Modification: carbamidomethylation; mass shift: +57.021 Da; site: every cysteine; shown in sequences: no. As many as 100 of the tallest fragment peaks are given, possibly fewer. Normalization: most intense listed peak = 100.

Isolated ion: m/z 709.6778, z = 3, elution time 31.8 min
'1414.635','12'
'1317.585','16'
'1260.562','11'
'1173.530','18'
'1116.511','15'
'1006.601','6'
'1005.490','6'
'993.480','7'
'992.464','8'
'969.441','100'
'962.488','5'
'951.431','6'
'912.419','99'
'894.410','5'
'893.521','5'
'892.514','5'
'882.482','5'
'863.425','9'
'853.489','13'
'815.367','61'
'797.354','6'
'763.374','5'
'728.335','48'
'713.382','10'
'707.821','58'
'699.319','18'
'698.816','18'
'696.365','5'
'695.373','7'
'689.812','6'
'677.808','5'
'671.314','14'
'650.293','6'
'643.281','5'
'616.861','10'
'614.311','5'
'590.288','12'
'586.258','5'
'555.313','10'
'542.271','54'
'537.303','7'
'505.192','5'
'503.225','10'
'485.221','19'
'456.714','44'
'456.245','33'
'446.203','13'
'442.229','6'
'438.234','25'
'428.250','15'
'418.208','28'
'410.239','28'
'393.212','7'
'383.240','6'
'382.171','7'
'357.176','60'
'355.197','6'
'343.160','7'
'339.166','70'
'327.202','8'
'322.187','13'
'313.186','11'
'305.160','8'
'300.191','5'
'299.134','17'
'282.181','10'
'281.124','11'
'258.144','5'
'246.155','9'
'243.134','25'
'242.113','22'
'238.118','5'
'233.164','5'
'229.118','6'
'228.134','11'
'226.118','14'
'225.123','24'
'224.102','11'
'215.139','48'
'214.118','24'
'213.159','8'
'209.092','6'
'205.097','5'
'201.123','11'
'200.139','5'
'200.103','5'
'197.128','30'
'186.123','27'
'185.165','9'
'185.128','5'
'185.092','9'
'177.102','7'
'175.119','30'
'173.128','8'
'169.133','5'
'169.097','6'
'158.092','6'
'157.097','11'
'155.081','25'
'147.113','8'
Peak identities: 175.119 -> y1+ +R | 322.187 -> y2+ +F | 542.271 -> y4+ +GY | 671.314 -> y5+ +E | 728.335 -> y6+ +G | 815.367 -> y7+ +S | 912.419 -> y8+ +P | 456.714 -> y8++ | 969.441 -> y9+ +G | 485.221 -> y9++ | 1116.511 -> y10+ +F | 1173.530 -> y11+ +G | 1260.562 -> y12+ +S | 1317.585 -> y13+ +G | 1414.635 -> y14+ +P | 707.821 -> y14++ | 243.134 -> b2+ +EI | 357.176 -> b3+ +N | 456.245 -> b4+ +V | 555.313 -> b5+ +V | 713.382 -> b7+ +GT | 158.092 -> y1-NH3+ | 305.160 -> y2-NH3+ | 797.354 -> y7-H2O+ | 894.410 -> y8-H2O+ | 951.431 -> y9-H2O+ | 650.293 -> y13-H2O++ | 698.816 -> y14-H2O++ | 225.123 -> b2-H2O+ | 339.166 -> b3-H2O+ | 438.234 -> b4-H2O+ | 537.303 -> b5-H2O+ | 695.373 -> b7-H2O+ | 215.139 -> a2+ | 428.250 -> a4+ | 155.081 -> int. PG | 157.097 -> int. VG | 177.102 -> int. GF-CO | 185.092 -> int. PS | 186.123 -> int. NV-CO | 200.139 -> int. IN-CO | 205.097 -> int. GF | 214.118 -> int. NV | 224.102 -> int. PGS-H2O | 228.134 -> int. IN | 242.113 -> int. PGS | 258.144 -> int. VGT | 299.134 -> int. PGSG | 313.186 -> int. NVV | 327.202 -> int. INV | 343.160 -> int. TPGS | 355.197 -> int. VGTP | 446.203 -> int. PGSGF | 503.225 -> int. PGSGFG | 699.319 -> y14-H2O++ isotope
Best candidate: EINVVGTPGSGFGPSGEGYFR
Confidence: very high
PTMs: none
Elemental formula: C95H139N25O31
Theoretical neutral mass: 2126.0069 Da
Cleavages seen: 17 of 20
Taxon: Acetivibrio thermocellus
Stretches of unproven order: E1-I2, G6-T7, G18-Y19

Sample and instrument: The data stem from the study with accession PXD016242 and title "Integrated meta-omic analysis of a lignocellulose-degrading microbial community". The sample: organism: SEM1b microbial consortium (Ruminiclostridium thermocellum, Coprothermobacter proteolyticus, Methanothermobacter thermautotrophicus and others); material: cells from culture; medium: spruce cellulose medium; time: 18 h. Digest: trypsin. MS instrument: Q Exactive | fragmentation: HCD.